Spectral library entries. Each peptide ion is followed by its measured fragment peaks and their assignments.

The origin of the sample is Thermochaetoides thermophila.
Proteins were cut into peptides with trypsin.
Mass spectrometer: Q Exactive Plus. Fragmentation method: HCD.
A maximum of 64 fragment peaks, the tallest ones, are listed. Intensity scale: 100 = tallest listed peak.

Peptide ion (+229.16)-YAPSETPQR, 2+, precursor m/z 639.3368
• 1123.552, Intensität 94.4
• 1122.549, Intensität 85.1
• 1120.532, Intensität 82.5
• 1119.527, Intensität 19.4
• 1105.540, Intensität 11.8
• 1103.554, Intensität 14.5 b8
• 1078.516, Intensität 7.8
• 1075.548, Intensität 7.2
• 1048.499, Intensität 31.5
• 1043.659, Intensität 10.7
• 961.547, Intensität 14.3
• 921.387, Intensität 7.2
• 885.441, Intensität 64.8 y8
• 881.502, Intensität 9.9
• 878.444, Intensität 68.5 b6
• 860.426, Intensität 7.1 b6-H2O
• 850.448, Intensität 15.7 a6
• 834.412, Intensität 11.3
• 814.404, Intensität 87.5 y7
• 807.329, Intensität 16.5
• 777.396, Intensität 79.9 b5
• 749.399, Intensität 14.2 a5
• 739.420, Intensität 16.2
• 735.185, Intensität 17.8
• 734.939, Intensität 8.6
• 734.684, Intensität 8.2
• 690.904, Intensität 7.8
• 655.384, Intensität 11.5
• 648.352, Intensität 13.4 b4
• 634.376, Intensität 7.3
• 630.328, Intensität 26.6
• 622.977, Intensität 10.2
• 619.975, Intensität 8.0
• 619.775, Intensität 14.9
• 619.574, Intensität 13.9
• 619.374, Intensität 20.0
• 617.323, Intensität 37.5
• 610.376, Intensität 19.6
• 607.285, Intensität 57.9
• 539.340, Intensität 10.2
• 522.332, Intensität 13.9
• 501.276, Intensität 56.4 y4
• 486.814, Intensität 10.1
• 473.326, Intensität 9.7
• 464.269, Intensität 73.6 b2
• 457.250, Intensität 10.7
• 436.273, Intensität 18.3 a2
• 400.229, Intensität 16.3 y3
• 393.232, Intensität 67.5 b1
• 383.202, Intensität 52.6 y3-NH3
• 376.275, Intensität 8.9
• 366.176, Intensität 12.5
• 365.237, Intensität 23.0 a1
• 358.228, Intensität 7.0
• 317.201, Intensität 11.1
• 286.150, Intensität 9.4 y2-NH3
• 248.180, Intensität 7.7
• 230.169, Intensität 100.0 intact tag
• 226.118, Intensität 18.0 int(PQ)
• 176.159, Intensität 8.1
• 175.118, Intensität 55.7 y1
• 173.467, Intensität 30.6
• 115.086, Intensität 6.9
• 110.071, Intensität 8.9
ID confidence: very strong

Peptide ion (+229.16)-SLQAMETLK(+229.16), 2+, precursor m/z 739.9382
• 1323.750, Intensität 65.7
• 1321.746, Intensität 58.5
• 1320.755, Intensität 17.3
• 1305.734, Intensität 9.1
• 1304.724, Intensität 7.2
• 1249.706, Intensität 17.1
• 1162.668, Intensität 10.2 y8
• 1136.651, Intensität 11.7
• 1135.645, Intensität 6.6
• 1125.505, Intensität 6.6
• 1103.598, Intensität 13.4 b8
• 1098.498, Intensität 7.9
• 1049.582, Intensität 20.4 y7
• 1016.562, Intensität 25.5
• 1008.546, Intensität 9.0
• 995.559, Intensität 8.9
• 990.508, Intensität 18.9 b7
• 988.567, Intensität 8.2
• 988.047, Intensität 7.7
• 921.524, Intensität 28.1 y6
• 909.513, Intensität 9.4
• 909.011, Intensität 6.6
• 900.515, Intensität 25.5
• 889.464, Intensität 25.5 b6
• 850.497, Intensität 21.2 y5
• 813.538, Intensität 37.8
• 760.421, Intensität 18.0 b5
• 731.430, Intensität 42.9
• 730.934, Intensität 22.6 precursor-H2O 2+
• 719.452, Intensität 14.8 y4
• 717.923, Intensität 10.0
• 716.487, Intensität 12.0
• 700.044, Intensität 7.0
• 633.394, Intensität 7.8
• 632.393, Intensität 6.8
• 629.380, Intensität 26.4 b4
• 603.401, Intensität 25.2
• 590.406, Intensität 26.4 y3
• 586.367, Intensität 6.4
• 558.344, Intensität 36.0 b3
• 557.341, Intensität 7.5
• 536.305, Intensität 16.7
• 530.350, Intensität 7.8 a3
• 504.333, Intensität 8.5
• 489.359, Intensität 15.4 y2
• 475.342, Intensität 20.7
• 433.296, Intensität 8.7
• 430.285, Intensität 20.1 b2
• 402.290, Intensität 9.2 a2
• 376.275, Intensität 72.9 y1
• 366.716, Intensität 12.4
• 343.253, Intensität 14.0
• 339.201, Intensität 9.1
• 317.201, Intensität 25.8 b1
• 315.258, Intensität 7.7
• 303.170, Intensität 6.4
• 248.180, Intensität 53.6
• 230.170, Intensität 100.0 intact tag
• 183.149, Intensität 14.8
• 175.118, Intensität 9.9
• 173.467, Intensität 36.8
• 136.075, Intensität 7.1
• 120.080, Intensität 16.7
• 110.071, Intensität 9.7
ID confidence: very strong

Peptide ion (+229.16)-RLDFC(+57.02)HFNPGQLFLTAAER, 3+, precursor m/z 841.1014
• 1463.762, Intensität 12.3 y13
• 1327.667, Intensität 7.8
• 1319.654, Intensität 18.7 b8
• 1316.690, Intensität 28.9 y12
• 1205.608, Intensität 9.6 b7
• 1202.649, Intensität 100.0 y11
• 1185.615, Intensität 7.3 y11-NH3
• 1183.594, Intensität 8.0
• 1177.607, Intensität 7.9 a7
• 1172.619, Intensität 12.5
• 1105.597, Intensität 28.0 y10
• 1058.542, Intensität 19.3 b6
• 1048.578, Intensität 15.4 y9
• 1030.543, Intensität 13.6 a6
• 957.535, Intensität 8.2
• 935.483, Intensität 16.8
• 920.519, Intensität 34.8 y8
• 904.452, Intensität 8.9 b5-NH3
• 870.537, Intensität 9.2
• 869.548, Intensität 10.5
• 857.934, Intensität 10.3 b12 2+
• 835.427, Intensität 29.9 precursor-NH3 3+
• 830.480, Intensität 13.2
• 808.960, Intensität 9.4
• 807.434, Intensität 45.8 y7
• 801.393, Intensität 35.9 b11 2+
• 788.411, Intensität 9.5
• 787.397, Intensität 8.8
• 737.366, Intensität 18.2 b10 2+
• 728.854, Intensität 9.9 b10-NH3 2+
• 708.854, Intensität 12.2 b9 2+
• 701.438, Intensität 25.0
• 660.324, Intensität 98.6 b8 2+
• 651.814, Intensität 15.2 b8-NH3 2+
• 646.332, Intensität 16.1
• 637.820, Intensität 9.4
• 614.383, Intensität 19.7 b3
• 604.385, Intensität 9.0
• 603.307, Intensität 36.8 b7 2+
• 601.828, Intensität 8.4 y11 2+
• 589.309, Intensität 21.3
• 547.282, Intensität 19.4 y5
• 529.772, Intensität 57.9 b6 2+
• 515.775, Intensität 53.6
• 496.802, Intensität 7.8
• 491.301, Intensität 14.6
• 484.268, Intensität 8.0
• 482.803, Intensität 12.9
• 461.242, Intensität 7.5 b5 2+
• 446.234, Intensität 7.5 y4
• 426.263, Intensität 10.1
• 376.274, Intensität 36.7
• 307.693, Intensität 16.0 b3 2+
• 283.139, Intensität 12.0 int(PGQ)
• 248.180, Intensität 34.4
• 230.169, Intensität 29.9 intact tag
• 183.149, Intensität 10.6
• 175.118, Intensität 23.8 y1
• 173.467, Intensität 43.1
• 159.091, Intensität 12.6
• 155.081, Intensität 7.8 int(PG)
• 136.075, Intensität 24.1
• 120.080, Intensität 29.4 imm F
• 110.071, Intensität 32.1 imm H
ID confidence: very strong